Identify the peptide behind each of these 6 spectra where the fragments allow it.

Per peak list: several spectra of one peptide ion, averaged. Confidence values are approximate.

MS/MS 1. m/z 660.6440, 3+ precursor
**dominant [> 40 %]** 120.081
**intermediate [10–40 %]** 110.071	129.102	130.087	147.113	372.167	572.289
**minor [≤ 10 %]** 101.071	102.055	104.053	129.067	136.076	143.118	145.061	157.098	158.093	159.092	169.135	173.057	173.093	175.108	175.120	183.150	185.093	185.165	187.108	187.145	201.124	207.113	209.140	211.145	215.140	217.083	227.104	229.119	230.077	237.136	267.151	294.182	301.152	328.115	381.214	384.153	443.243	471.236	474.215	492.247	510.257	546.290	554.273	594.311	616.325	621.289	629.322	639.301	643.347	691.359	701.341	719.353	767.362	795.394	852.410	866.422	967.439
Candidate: YAHVTFFFN(+0.98)GGVEESFK, confident
Formula: C95H126N20O27
Residues the ladder does not order: Y1-H3, G11-V12
Fragment matches: 147.113 (y1), 294.182 (y2), 381.214 (y3), 510.257 (y4), 639.301 (y5), 795.394 (y7), 852.410 (y8), 967.439 (y9), 372.167 (b3), 471.236 (b4), 572.289 (b5), 719.353 (b6), 866.422 (b7), 129.102 (y1-H2O), 130.087 (y1-NH3), 492.247 (y4-H2O), 621.289 (y5-H2O), 554.273 (b5-H2O), 701.341 (b6-H2O), 207.113 (a2), 443.243 (a4), 691.359 (a6), 145.061 (internal N(+0.98)G-CO), 157.098 (internal GV), 173.057 (internal N(+0.98)G), 201.124 (internal VT), 209.140 (internal HV-CO), 217.083 (internal ES), 229.119 (internal VE), 230.077 (internal N(+0.98)GG), 237.136 (internal HV), 102.055 (imm. E), 110.071 (imm. H), 120.081 (imm. F), 136.076 (imm. Y)

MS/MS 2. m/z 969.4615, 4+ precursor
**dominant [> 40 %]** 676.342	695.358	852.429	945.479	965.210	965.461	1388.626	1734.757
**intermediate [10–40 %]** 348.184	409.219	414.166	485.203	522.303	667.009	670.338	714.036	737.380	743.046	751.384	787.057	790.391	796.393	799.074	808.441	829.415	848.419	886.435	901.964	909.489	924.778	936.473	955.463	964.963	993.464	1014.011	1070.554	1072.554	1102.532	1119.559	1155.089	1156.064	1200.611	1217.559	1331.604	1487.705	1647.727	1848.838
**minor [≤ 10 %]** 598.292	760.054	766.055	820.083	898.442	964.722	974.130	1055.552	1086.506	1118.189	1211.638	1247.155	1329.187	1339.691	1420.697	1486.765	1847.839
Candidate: YRENRPGYPAIAISDVSHISC(+57.02)VGN(+0.98)DFGFNDIFSR, probable
Formula: C171H252N48O54S
Residues the ladder does not order: Y1-D15, F28-D30, F32-R34
Fragment matches: 409.219 (y3), 522.303 (y4), 898.442 (y7), 955.463 (y8), 1102.532 (y9), 1217.559 (y10), 1848.838 (y16), 1086.506 (y19 2+), 852.429 (b15 2+), 901.964 (b16 2+), 945.479 (b17 2+), 1014.011 (b18 2+), 676.342 (b18 3+), 1070.554 (b19 2+), 714.036 (b19 3+), 743.046 (b20 3+), 796.393 (b21 3+), 829.415 (b22 3+), 848.419 (b23 3+), 974.130 (b26 3+), 936.473 (b17-H2O 2+), 964.963 (p-H2O 4+), 965.210 (p-NH3 4+), 965.461 (p-NH3 4+ isotope)

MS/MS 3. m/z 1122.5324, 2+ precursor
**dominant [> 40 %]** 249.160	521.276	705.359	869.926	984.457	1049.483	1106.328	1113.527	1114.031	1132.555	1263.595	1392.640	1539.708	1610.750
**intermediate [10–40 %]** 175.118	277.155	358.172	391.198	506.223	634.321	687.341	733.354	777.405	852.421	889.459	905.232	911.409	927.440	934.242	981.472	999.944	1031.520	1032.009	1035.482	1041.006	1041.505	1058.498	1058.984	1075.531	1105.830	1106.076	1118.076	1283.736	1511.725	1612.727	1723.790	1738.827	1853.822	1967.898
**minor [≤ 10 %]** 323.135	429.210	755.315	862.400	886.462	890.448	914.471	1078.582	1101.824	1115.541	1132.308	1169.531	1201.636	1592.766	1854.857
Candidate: YINDKAFEMGWRPDMSGVK, confident
Formula: C100H150N26O29S2
Residues the ladder does not order: P13-D14, S16-G17
Fragment matches: 521.276 (y5), 733.354 (y7), 889.459 (y8), 1075.531 (y9), 1132.555 (y10), 1263.595 (y11), 1392.640 (y12), 1539.708 (y13), 1610.750 (y14), 1738.827 (y15), 869.926 (y15 2+), 927.440 (y16 2+), 1967.898 (y17), 984.457 (y17 2+), 1041.006 (y18 2+), 277.155 (b2), 391.198 (b3), 506.223 (b4), 634.321 (b5), 705.359 (b6), 852.421 (b7), 981.472 (b8), 1169.531 (b10), 1511.725 (b12), 1723.790 (b14), 862.400 (b14 2+), 1854.857 (b15), 999.944 (b17 2+), 1049.483 (b18 2+), 1058.498 (y9-NH3), 1115.541 (y10-NH3), 1032.009 (y18-H2O 2+), 687.341 (b6-H2O), 249.160 (a2), 1113.527 (p-H2O 2+), 1114.031 (p-NH3 2+), 358.172 (internal NDK), 429.210 (internal NDKA), 890.448 (y8 isotope), 1041.505 (y18 2+ isotope)

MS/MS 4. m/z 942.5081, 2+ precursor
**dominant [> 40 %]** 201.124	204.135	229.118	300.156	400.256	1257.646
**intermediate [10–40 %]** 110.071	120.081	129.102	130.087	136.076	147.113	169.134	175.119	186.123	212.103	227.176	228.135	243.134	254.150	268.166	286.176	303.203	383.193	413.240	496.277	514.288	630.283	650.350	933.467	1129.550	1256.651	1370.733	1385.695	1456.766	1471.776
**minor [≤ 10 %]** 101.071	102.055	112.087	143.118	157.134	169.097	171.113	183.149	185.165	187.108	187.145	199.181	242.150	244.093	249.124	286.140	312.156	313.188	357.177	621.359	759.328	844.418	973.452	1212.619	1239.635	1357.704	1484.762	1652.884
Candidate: DIALTIPNLPADEVPVGK and a sodium ion in place of a proton (+21.982 Da), position not fixed by the fragments, confident
Fragment matches: 147.113 (y1), 204.135 (y2), 303.203 (y3), 400.256 (y4), 650.350 (y6), 933.467 (y9), 1257.646 (y12), 1370.733 (y13), 1471.776 (y14), 229.118 (b2), 300.156 (b3), 413.240 (b4), 514.288 (b5), 1385.695 (b13), 1484.762 (b14), 129.102 (y1-H2O), 130.087 (y1-NH3), 186.123 (y2-H2O), 187.108 (y2-NH3), 286.176 (y3-NH3), 1239.635 (y12-H2O), 496.277 (b5-H2O), 201.124 (a2), 1357.704 (a13), 1456.766 (a14), 169.097 (internal PA), 212.103 (internal PN), 228.135 (internal NL), 254.150 (internal PVG)

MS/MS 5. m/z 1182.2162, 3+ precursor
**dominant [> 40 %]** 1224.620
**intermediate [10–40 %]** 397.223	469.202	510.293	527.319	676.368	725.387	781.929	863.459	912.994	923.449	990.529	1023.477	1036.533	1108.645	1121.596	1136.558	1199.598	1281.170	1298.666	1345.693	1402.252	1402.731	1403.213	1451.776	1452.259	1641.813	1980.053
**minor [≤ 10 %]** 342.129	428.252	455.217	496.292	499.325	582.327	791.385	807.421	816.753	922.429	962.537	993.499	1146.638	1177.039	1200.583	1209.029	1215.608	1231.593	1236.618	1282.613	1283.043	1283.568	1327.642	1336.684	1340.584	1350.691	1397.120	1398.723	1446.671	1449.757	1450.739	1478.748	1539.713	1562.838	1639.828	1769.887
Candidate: WAPLWVIDFPMFEDDGEGGLTAM(+15.99)HHPFTSPK, possible; WAPLWVIDFPM(+15.99)FEDDGEGGLTAMHHPFTSPK, unlikely
The doubt is over which residue is modified.
Fragment matches, assuming the first: 676.368 (y6), 1209.029 (y22 2+), 1282.613 (y23 2+), 1478.748 (y14-H2O), 1177.039 (y22-CH4SO 2+)

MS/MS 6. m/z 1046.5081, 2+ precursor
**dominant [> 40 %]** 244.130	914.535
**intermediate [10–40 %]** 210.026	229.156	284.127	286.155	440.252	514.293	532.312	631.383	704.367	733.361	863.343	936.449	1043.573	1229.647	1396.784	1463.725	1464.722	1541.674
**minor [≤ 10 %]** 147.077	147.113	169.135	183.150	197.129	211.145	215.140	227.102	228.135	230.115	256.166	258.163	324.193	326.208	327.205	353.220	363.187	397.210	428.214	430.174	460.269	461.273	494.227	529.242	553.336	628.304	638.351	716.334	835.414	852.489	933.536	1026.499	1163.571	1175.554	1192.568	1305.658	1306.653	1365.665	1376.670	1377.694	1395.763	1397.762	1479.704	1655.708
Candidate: VWEN(+0.98)VSALQQTMPLMSEK, probable
Formula: C91H146N22O30S2
Residues the ladder does not order: V1-W2, E3-V5, P13-L14, S16-E17
Fragment matches: 147.113 (y1), 363.187 (y3), 494.227 (y4), 704.367 (y6), 835.414 (y7), 936.449 (y8), 1192.568 (y10), 1305.658 (y11), 1376.670 (y12), 1463.725 (y13), 286.155 (b2), 716.334 (b6), 1175.554 (y10-NH3), 258.163 (a2), 1306.653 (y11 isotope), 1377.694 (y12 isotope), 1464.722 (y13 isotope)

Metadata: Sample from Escherichia coli. The peptide ions were fragmented by HCD.